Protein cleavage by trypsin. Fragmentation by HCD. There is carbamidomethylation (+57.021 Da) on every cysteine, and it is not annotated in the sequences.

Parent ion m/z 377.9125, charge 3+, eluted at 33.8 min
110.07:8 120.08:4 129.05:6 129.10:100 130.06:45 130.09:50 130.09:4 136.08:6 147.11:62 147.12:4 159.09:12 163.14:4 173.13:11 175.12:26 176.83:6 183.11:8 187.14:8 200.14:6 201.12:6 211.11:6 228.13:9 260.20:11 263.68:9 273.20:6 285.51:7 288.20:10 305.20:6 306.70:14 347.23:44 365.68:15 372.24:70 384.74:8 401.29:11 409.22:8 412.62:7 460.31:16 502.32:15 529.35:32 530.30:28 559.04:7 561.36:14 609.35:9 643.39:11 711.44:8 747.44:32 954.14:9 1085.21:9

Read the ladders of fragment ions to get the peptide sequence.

Precursor: m/z 377.9125; charge: 3+; neutral mass: 1130.716 Da.

Reading the y ions from the C-terminus, with water plus a proton (19.018) as the start:
y1 147.11: +128.09 = K
y2 260.20: +113.09 = L/I
y3 347.23: +87.03 = S
y4 460.31: +113.08 = L/I
y5 561.36: +101.05 = T
y6 747.44: +186.08 = W
Intact peptide (MH+) less the final y ion: 384.28 = a gap of unknown composition

What the steps support is <gap 384.28>WTLSLK; they leave the rest open. L is written for L/I.

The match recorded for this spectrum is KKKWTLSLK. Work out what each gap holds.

Gap 384.28 -> KKK (384.285)
Calculated mass 1130.718 Da; observed 1130.716 Da.

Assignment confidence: secure
Fragment annotation: 147.11 (y1) | 260.20 (y2) | 347.23 (y3) | 460.31 (y4) | 561.36 (y5) | 747.44 (y6) | 502.32 (y8^2) | 129.10 (b2^2) | 130.09 (y1-17) | 384.74 (b6-17^2) | 372.24 (precursor-17^3) | 173.13 (internal LS-28) | 183.11 (internal LS-18) | 201.12 (internal LS) | 159.09 (immonium W)